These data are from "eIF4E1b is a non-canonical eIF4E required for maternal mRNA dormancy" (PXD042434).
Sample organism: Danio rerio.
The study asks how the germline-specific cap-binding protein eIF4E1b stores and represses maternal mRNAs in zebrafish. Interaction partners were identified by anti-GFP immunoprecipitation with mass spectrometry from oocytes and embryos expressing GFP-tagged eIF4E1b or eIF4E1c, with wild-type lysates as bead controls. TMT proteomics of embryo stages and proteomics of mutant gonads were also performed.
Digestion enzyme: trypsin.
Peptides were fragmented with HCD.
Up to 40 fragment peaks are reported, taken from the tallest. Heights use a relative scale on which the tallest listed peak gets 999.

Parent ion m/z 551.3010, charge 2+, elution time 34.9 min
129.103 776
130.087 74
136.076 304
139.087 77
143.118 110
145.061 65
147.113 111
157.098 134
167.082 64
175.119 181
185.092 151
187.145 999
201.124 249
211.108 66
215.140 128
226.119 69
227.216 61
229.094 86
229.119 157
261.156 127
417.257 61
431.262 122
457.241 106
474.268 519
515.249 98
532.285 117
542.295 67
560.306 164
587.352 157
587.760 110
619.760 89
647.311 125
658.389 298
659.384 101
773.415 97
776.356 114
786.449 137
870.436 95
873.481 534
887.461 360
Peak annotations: 147.113 is y1 | 261.156 is y2 | 431.262 is y4 | 560.306 is y5 | 773.415 is y7 | 887.461 is y8 | 215.140 is b2 | 542.295 is b5 | 129.103 is y1-H2O | 130.087 is y1-NH3 | 870.436 is y8-NH3 | 187.145 is a2
Best hit: TINNVEGLNK (secure, 99%)
Explained intensity: 42% | Backbone bonds with an ion: 6 of 9 | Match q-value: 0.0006 | From protein: EBNA1 binding protein 2-like (ebna1bp2, Q6DRD0) | Protein positions: 49-58 | Organism: Danio rerio | Measured neutral mass: 1100.587 Da | Residues the ladder does not order: T1-I2, N4-V5, G7-L8